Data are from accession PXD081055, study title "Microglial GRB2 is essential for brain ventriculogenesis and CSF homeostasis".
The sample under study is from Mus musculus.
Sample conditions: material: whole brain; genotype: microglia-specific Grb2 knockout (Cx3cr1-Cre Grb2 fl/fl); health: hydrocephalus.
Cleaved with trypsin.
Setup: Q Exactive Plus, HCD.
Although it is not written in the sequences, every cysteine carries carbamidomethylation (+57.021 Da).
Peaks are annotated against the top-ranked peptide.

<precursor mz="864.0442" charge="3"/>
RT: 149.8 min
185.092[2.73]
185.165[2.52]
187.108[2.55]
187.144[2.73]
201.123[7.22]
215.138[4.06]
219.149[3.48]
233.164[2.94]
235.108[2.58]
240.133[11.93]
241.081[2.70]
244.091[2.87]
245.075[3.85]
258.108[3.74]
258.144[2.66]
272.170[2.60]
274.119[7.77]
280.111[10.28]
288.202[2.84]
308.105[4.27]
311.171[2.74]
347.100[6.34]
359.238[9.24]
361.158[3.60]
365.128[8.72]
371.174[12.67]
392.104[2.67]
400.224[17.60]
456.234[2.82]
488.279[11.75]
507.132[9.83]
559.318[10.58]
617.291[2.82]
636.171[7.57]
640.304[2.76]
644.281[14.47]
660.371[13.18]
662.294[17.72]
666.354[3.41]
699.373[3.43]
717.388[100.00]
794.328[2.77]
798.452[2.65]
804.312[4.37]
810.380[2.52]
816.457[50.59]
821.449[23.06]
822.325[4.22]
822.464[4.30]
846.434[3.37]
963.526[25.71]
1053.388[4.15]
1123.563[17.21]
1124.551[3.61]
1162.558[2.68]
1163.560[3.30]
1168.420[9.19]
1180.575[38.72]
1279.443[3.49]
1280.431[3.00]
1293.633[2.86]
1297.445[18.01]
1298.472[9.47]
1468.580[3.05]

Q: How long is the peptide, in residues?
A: Length: 23 residues.

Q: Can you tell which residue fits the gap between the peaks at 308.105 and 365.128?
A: The match is glycine (G): gap 57.023, residue mass 57.021.

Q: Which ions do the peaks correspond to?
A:
288.20  y2
359.24  y3
488.28  y4
559.32  y5
660.37  y6
717.39  y7
816.46  y8
963.53  y9
1123.56  y10
1180.58  y11
308.11  b2
365.13  b3
662.29  b6
822.33  b7
1053.39  b9
1168.42  b10
699.37  y7-H2O
798.45  y8-H2O
1162.56  y11-H2O
1163.56  y11-NH3
644.28  b6-H2O
804.31  b7-H2O
1279.44  b11-H2O
280.11  a2
794.33  a7
185.09  internal-PS
201.12  internal-SI
240.13  internal-VGT-H2O
245.08  internal-DE
258.14  internal-VGT
274.12  internal-IC
347.10  internal-CAD
392.10  internal-CCA
507.13  internal-CCAD

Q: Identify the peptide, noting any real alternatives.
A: CFGPSICCADELGCFVGTAEALR
Certainty: confident

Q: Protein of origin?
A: Oxytocin-neurophysin 1 (Oxt, P35454), residues 52 to 74; number of other genes with the same peptide: 1.

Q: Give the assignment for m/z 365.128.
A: m/z 365.128 is assigned as b3, that is, the first 3 residues (CFG), charge 1+.